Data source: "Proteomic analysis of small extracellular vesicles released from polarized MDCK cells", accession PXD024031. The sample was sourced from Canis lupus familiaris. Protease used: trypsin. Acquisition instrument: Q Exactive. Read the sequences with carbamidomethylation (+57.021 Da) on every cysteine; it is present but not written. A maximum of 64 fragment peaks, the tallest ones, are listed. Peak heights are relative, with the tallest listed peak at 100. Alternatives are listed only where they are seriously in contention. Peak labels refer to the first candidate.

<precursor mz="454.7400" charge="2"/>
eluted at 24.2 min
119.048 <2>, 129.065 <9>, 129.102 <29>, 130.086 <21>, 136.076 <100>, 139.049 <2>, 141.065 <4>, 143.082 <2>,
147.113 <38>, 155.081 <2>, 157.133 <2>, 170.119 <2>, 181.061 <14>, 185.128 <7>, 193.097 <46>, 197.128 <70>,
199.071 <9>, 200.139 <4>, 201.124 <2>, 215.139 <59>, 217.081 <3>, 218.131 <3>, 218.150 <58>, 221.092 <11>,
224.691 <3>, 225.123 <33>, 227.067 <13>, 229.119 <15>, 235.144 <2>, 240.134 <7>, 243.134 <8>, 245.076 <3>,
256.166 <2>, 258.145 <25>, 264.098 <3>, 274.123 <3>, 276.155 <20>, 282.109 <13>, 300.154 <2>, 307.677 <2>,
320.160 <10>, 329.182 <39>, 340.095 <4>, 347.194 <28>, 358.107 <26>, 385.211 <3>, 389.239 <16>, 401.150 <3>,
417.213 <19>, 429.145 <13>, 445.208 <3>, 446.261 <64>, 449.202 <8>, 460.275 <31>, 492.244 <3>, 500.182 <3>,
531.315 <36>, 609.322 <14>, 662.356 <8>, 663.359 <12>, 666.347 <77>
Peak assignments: 147.113 (y(1)), 218.150 (y(2)), 347.194 (y(3)), 446.261 (y(4)), 609.322 (y(5)), 666.347 (y(6)), 243.134 (b(2)), 300.154 (b(3)), 129.102 (y(1)-H2O), 130.086 (y(1)-NH3), 200.139 (y(2)-H2O), 201.124 (y(2)-NH3), 329.182 (y(3)-H2O), 225.123 (b(2)-H2O), 445.208 (b(4)-H2O), 215.139 (a(2)), 193.097 (int. GY-CO), 221.092 (int. GY), 229.119 (int. VE), 320.160 (int. GYV), 449.202 (int. GYVE), 136.076 (Imm-Y)
Interpretation: ELGYVEAK
Confidence in the match: 99%
Formula: C41H65N9O14; Intensity explained: 62%; Backbone bonds with an ion: 6 of 7; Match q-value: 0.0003; Observed mass: 907.465 Da; Order not fixed by the main ion series: E1-L2
Likely co-fragmented peptide: EDMAALEK, charge 2, m/z 453.72; its peaks: 245.076 (b(2)), 276.155 (y(2)), 389.239 (y(3)), 460.275 (y(4)), 531.315 (y(5)), 662.356 (y(6))